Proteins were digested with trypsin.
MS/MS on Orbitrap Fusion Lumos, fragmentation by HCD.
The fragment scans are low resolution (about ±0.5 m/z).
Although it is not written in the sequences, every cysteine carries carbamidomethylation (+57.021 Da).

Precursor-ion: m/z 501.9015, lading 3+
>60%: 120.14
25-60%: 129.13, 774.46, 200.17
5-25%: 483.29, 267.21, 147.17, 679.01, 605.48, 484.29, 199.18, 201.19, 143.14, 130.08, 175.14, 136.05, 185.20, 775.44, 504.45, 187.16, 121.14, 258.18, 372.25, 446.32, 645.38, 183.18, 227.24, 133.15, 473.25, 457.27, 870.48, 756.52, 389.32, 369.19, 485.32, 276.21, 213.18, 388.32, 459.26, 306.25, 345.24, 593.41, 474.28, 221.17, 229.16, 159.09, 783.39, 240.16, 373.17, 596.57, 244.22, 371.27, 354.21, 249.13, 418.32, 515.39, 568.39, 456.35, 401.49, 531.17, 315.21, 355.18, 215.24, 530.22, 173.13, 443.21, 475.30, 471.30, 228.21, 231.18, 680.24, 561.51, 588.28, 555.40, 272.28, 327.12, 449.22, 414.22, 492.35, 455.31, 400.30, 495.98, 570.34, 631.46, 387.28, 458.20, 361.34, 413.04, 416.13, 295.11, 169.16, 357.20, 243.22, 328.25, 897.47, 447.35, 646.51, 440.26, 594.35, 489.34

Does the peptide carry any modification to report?
No, none.

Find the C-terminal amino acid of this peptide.
K (lysine).

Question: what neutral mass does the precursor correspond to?
It is 1502.683 Da, since (m/z − 1.00728) × 3 gives that value.

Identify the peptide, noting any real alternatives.
FFSDHNYFGLEK (high)

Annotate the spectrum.
120.14: imm(F)
129.13: y_1-H2O
136.05: imm(Y)
147.17: y_1
258.18: y_2-H2O
267.21: a_2
276.21: y_2
295.11: b_2
354.21: a_3
371.27: y_3-H2O
372.25: y_3-NH3
389.32: y_3
446.32: y_4
456.35: b_7++
504.45: y_8++
593.41: y_5
605.48: y_10++
679.01: y_11++
756.52: y_6
870.48: y_7

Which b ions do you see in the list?
b2 and b7.

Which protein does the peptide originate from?
UDP-N-acetylglucosamine diphosphorylase (A0A913XAS3), residues 192 to 203; number of other genes with the same peptide: 1.